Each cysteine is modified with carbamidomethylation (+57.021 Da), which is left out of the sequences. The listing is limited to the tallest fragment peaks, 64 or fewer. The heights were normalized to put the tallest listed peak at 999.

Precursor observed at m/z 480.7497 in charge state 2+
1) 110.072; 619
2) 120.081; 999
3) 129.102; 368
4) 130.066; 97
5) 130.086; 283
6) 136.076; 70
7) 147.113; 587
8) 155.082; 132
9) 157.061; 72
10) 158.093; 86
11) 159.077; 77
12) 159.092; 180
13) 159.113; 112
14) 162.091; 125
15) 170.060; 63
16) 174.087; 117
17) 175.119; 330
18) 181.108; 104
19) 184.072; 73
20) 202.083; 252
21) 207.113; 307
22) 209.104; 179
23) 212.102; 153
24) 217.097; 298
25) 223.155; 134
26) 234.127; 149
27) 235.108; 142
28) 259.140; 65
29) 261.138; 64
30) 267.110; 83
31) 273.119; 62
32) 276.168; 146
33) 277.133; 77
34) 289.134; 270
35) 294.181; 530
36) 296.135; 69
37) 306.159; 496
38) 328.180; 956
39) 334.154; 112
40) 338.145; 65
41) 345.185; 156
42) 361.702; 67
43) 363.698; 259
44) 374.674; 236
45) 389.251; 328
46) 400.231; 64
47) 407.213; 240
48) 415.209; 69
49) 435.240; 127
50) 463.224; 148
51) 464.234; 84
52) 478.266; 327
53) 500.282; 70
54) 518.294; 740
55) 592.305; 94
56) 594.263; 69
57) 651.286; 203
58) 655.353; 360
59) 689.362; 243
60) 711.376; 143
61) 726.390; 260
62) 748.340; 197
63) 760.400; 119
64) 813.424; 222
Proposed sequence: FSAHEITR [almost certain, 99%]
PTMs: none | Formula: C42H65N13O13 | Calculated monoisotopic mass: 959.4825 Da | Error: +2.5 ppm | Explained intensity: 50% | Backbone bonds with an ion: 7 of 7 | Species: Chlamydomonas reinhardtii | Measured neutral mass: 959.485 Da
Peaks accounted for: 175.119 (y1); 276.168 (y2); 389.251 (y3); 518.294 (y4); 655.353 (y5); 328.180 (y5++); 726.390 (y6); 363.698 (y6++); 813.424 (y7); 407.213 (y7++); 235.108 (b2); 158.093 (y1-NH3); 259.140 (y2-NH3); 500.282 (y4-H2O); 217.097 (b2-H2O); 207.113 (a2); 159.077 (internal SA); 181.108 (internal AH-CO); 209.104 (internal AH); 267.110 (internal HE); 296.135 (internal SAH); 338.145 (internal AHE); 110.072 (immonium H); 120.081 (immonium F)

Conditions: organism=Chlamydomonas reinhardtii. The sample: strain: 21gr (CC-1690, mt+); genotype: wild type; material: cilia. Digestion protease: trypsin. Instrument: Q Exactive HF; fragmentation: HCD.